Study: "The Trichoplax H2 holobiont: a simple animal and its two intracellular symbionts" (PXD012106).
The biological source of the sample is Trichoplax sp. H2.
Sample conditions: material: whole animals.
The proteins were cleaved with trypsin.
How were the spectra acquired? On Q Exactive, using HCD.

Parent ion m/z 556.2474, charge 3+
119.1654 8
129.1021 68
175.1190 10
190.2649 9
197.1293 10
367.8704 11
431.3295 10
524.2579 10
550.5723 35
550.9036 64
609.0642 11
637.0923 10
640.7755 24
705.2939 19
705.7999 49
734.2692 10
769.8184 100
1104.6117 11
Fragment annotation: 175.12 -> y1; 640.78 -> y10++; 705.29 -> y11++; 769.82 -> y12++; 550.57 -> p-NH3+++; 550.90 -> p-NH3+++ isotope
Likeliest peptide: KEETRADDC[+57.0215]NIC[+57.0215]R - 0.90
Modified residues: carbamidomethylation on C9 and carbamidomethylation on C12
Calculated monoisotopic mass: 1665.7199 Da
Precursor mass error: +0.3 ppm
Intensity explained: 53%
Bond coverage: 4 of 12
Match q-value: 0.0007
Protein match: VWFC domain-containing protein (TRIADDRAFT_64394, B3SCG0)
Observed mass: 1665.720 Da
Residues the ladder does not order: T4-C12